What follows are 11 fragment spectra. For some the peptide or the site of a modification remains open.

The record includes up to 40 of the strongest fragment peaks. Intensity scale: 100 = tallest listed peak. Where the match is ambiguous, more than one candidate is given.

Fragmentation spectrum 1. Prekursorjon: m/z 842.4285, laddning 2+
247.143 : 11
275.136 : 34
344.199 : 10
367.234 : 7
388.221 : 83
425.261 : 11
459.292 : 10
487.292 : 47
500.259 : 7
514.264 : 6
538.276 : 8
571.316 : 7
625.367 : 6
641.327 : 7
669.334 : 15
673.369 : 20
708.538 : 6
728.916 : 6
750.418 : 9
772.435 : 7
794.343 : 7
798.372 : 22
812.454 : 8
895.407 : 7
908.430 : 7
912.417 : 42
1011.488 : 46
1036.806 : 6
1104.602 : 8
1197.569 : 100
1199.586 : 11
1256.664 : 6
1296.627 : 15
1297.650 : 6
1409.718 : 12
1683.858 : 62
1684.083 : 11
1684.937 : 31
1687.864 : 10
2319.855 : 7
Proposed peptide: (+26)-TFLVWVNEEDHLR
Probability correct: 85%
Identified fragments: {"1197.569": "y9", "388.221": "b3", "487.292": "b4", "1011.488": "y8", "912.417": "y7", "275.136": "b2", "798.372": "y6", "673.369": "b5", "669.334": "y5", "1296.627": "y10", "1409.718": "y11", "247.143": "a2", "425.261": "y3", "459.292": "a4", "772.435": "b6"}

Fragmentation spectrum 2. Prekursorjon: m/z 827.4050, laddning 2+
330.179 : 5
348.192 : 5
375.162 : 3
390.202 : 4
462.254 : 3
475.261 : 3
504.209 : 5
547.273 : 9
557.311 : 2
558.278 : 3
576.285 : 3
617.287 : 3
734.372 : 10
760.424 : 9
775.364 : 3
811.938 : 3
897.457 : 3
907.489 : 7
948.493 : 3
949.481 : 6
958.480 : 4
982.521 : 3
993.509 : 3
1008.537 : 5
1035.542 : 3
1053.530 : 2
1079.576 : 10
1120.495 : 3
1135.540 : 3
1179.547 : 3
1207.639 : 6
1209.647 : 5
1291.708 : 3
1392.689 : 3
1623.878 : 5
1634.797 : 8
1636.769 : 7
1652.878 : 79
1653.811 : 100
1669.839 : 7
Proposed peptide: NFINSPVAQADWAAK plus a sodium ion in place of a proton (+21.982 Da), site not determined
Probability correct: 25%
Identified fragments: {"475.261": "y4", "1392.689": "y13", "576.285": "b5", "558.278": "b5-H2O", "1179.547": "b11"}

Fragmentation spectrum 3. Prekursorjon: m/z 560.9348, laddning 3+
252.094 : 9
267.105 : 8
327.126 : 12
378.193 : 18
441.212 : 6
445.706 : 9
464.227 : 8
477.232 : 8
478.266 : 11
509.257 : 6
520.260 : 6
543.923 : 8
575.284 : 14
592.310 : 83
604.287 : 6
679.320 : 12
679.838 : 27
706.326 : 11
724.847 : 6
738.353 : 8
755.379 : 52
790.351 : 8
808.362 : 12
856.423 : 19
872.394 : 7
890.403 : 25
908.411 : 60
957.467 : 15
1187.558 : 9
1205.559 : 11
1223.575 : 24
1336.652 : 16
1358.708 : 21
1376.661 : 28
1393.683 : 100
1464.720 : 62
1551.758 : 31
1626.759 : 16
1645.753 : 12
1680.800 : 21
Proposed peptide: ESAGIHETTYNSIMK
Probability correct: 99%
Identified fragments: {"1393.683": "y12", "592.310": "y5", "1464.720": "y13", "908.411": "b9-H2O", "755.379": "y6", "1551.758": "y14", "1376.661": "y12-NH3", "1223.575": "y10", "1680.800": "prec", "856.423": "y7", "378.193": "y6++", "1336.652": "y11", "957.467": "y8", "575.284": "y5-NH3", "327.126": "b4-H2O", "478.266": "y4", "706.326": "b7-H2O", "1205.559": "y10-H2O", "738.353": "y6-NH3"}

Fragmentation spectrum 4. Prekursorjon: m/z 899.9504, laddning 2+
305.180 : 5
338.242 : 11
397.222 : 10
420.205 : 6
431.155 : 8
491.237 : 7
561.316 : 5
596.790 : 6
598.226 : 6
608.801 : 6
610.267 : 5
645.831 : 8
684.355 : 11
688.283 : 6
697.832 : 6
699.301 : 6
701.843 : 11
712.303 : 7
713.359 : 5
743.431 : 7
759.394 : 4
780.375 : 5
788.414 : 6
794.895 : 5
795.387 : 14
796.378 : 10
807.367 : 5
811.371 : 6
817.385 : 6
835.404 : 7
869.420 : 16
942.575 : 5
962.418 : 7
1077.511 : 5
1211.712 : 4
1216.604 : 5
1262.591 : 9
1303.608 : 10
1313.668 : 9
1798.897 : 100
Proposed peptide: (+26)-LAWVSHDSTVSVADASK
Probability correct: 85%
Identified fragments: {"1798.897": "prec", "701.843": "y14++", "397.222": "b3", "1303.608": "y13", "645.831": "b12-H2O++", "491.237": "y5", "835.404": "b7", "608.801": "y12++", "817.385": "b7-H2O", "420.205": "y4", "305.180": "y3", "794.895": "y15++", "1216.604": "y12", "759.394": "y8-NH3"}

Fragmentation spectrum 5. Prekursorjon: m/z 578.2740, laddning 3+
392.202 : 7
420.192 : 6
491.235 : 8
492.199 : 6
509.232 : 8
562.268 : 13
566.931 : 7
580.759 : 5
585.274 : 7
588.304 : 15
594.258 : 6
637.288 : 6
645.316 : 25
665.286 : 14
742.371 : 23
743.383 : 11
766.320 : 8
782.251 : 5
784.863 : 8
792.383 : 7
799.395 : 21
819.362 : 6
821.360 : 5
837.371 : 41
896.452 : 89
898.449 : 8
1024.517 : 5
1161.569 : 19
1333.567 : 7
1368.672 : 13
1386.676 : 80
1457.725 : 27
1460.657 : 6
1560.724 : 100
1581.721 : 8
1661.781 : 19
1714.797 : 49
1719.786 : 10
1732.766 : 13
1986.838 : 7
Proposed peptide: ATCAPQHGAPGPGPADASK
Probability correct: 99%
Identified fragments: {"1560.724": "y17", "896.452": "y10", "1386.676": "y15", "837.371": "b9", "1457.725": "y16", "645.316": "y7", "742.371": "y8", "799.395": "y9", "1661.781": "y18", "1161.569": "y13", "588.304": "y6", "1368.672": "y15-H2O", "491.235": "PQHGA internal", "766.320": "b8", "784.863": "b18-H2O++", "819.362": "b9-H2O", "1024.517": "y12"}

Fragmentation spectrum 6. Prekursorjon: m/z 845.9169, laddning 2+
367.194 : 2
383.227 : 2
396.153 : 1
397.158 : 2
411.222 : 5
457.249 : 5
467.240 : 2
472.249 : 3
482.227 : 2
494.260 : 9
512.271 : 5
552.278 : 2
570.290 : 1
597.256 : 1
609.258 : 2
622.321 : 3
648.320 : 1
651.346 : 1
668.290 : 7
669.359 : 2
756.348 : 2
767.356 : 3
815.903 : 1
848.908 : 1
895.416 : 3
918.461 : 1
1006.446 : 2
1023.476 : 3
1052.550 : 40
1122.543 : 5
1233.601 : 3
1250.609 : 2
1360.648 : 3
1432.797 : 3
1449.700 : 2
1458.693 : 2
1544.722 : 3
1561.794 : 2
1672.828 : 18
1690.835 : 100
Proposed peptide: ETNLDSLPLVDTHSK and a sodium ion in place of a proton (+21.982 Da), position not fixed by the fragments
Probability correct: 40%
Identified fragments: {"1544.722": "b14", "472.249": "y4", "1233.601": "y11", "609.258": "y5", "918.461": "y8"}

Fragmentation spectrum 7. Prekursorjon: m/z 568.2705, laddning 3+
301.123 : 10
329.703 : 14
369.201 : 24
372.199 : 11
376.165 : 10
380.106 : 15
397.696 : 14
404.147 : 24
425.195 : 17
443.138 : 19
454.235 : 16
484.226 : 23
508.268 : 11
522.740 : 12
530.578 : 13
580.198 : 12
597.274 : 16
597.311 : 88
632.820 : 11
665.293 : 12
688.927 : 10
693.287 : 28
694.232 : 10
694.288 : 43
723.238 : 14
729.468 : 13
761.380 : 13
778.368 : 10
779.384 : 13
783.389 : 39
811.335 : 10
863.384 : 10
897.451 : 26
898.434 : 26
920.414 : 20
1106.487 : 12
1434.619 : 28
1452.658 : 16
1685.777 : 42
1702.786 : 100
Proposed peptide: LHTD(-h2o)DELNWLDHGR
Probability correct: 10%
Lower-ranked matches: LHTDD(-h2o)ELNWLDHGR [10%]; LHT(-h2o)DDELNWLDHGR [10%]
The peaks do not settle the modification site.
Identified fragments, taking the likeliest candidate: {"1702.786": "prec", "597.311": "y5", "783.389": "y6", "1434.619": "y12-H2O", "693.287": "b6", "369.201": "y3", "484.226": "y4", "920.414": "b8", "1452.658": "y12", "530.578": "y13+++", "1106.487": "b9", "665.293": "a6"}

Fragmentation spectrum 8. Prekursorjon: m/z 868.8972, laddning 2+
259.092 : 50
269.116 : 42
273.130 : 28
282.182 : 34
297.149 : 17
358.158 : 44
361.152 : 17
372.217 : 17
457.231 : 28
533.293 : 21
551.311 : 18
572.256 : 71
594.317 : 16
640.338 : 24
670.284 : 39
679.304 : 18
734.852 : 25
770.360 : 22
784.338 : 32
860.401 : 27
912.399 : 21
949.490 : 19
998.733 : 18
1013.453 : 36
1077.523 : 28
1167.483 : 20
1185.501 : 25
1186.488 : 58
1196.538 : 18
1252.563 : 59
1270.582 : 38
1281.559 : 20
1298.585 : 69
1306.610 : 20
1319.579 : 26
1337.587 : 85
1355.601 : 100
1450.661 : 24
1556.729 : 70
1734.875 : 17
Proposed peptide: NWRDPDQTDGLGLSY
Probability correct: 99%
Identified fragments: {"1355.601": "b12", "1337.587": "b12-H2O", "572.256": "b4", "1298.585": "b11", "269.116": "y2", "1270.582": "a11", "1013.453": "b8", "784.338": "b6", "457.231": "b3", "273.130": "a2", "860.401": "prec-NH3++", "1185.501": "b10", "734.852": "b13++", "1450.661": "b13-H2O", "912.399": "b7", "1281.559": "b11-NH3", "1167.483": "b10-H2O"}

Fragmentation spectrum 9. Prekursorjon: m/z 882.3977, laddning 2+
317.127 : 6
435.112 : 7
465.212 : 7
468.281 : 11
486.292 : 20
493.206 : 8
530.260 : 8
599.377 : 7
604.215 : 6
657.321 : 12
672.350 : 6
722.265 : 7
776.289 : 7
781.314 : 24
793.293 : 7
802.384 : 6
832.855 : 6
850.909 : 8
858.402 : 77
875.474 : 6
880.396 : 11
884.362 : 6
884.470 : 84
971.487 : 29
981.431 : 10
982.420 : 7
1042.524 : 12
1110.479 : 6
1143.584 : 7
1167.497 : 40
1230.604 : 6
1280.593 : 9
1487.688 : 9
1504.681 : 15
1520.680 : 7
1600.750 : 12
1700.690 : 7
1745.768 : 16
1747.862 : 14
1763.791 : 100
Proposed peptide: VC(cam)GGC(cam)STALGGSSFFEK
Probability correct: 90%
Identified fragments: {"858.402": "y8", "971.487": "y9", "1504.681": "y15", "657.321": "y5", "1042.524": "y10", "793.293": "b8", "722.265": "b7", "1143.584": "y11", "435.112": "C(cam)GGC(cam) internal", "317.127": "b3", "832.855": "y16++", "1230.604": "y12"}

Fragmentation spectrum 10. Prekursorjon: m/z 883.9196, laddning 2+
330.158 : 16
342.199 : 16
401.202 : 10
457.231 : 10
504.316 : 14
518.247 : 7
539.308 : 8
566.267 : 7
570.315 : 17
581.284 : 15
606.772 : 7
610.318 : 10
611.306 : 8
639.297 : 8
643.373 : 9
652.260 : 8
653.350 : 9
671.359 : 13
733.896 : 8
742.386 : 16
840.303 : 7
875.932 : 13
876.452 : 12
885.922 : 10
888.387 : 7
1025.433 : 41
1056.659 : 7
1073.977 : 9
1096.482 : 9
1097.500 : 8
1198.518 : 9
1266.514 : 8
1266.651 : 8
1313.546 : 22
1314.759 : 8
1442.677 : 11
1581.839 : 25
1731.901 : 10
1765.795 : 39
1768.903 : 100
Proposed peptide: LDILDTAGQ(deam)EEFGAMR
Probability correct: 75%
Identified fragments: {"1025.433": "y9", "570.315": "b5", "342.199": "b3", "742.386": "b7", "581.284": "y5", "671.359": "b6", "401.202": "LDTA internal", "457.231": "DILD internal", "653.350": "b6-H2O", "1096.482": "y10"}

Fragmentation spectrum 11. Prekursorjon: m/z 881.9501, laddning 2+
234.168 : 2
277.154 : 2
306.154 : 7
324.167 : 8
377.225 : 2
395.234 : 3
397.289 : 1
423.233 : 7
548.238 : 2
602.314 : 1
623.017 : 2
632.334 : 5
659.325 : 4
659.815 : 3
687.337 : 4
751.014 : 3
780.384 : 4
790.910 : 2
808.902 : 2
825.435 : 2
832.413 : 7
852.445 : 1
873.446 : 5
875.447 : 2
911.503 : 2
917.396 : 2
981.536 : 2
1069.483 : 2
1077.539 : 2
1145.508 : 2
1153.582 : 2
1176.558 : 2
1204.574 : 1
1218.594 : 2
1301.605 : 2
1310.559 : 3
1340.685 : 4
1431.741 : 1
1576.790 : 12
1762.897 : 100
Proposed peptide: VSHVSTGGGASLELLEGK with a sodium ion in place of a proton (+21.982 Da) (unlocalised)
Probability correct: 90%
Identified fragments: {"1762.897": "prec", "1576.790": "y16", "324.167": "b3", "306.154": "b3-H2O", "832.413": "y17++", "423.233": "b4", "873.446": "prec-NH3++", "780.384": "b16++", "659.325": "b14++", "1340.685": "y14", "981.536": "y9", "1176.558": "a13", "808.902": "b17++", "1077.539": "y11-H2O", "1204.574": "b13"}

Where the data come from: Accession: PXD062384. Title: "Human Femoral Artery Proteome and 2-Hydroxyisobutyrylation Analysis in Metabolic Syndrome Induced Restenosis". organism=Homo sapiens. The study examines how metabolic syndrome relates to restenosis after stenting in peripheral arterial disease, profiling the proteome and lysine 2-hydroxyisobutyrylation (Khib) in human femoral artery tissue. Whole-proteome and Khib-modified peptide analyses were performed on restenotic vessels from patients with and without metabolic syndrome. Protein cleavage by trypsin. Acquisition was done on timsTOF Pro. Where isotope peaks gave a fragment's charge, it was converted to its singly charged m/z.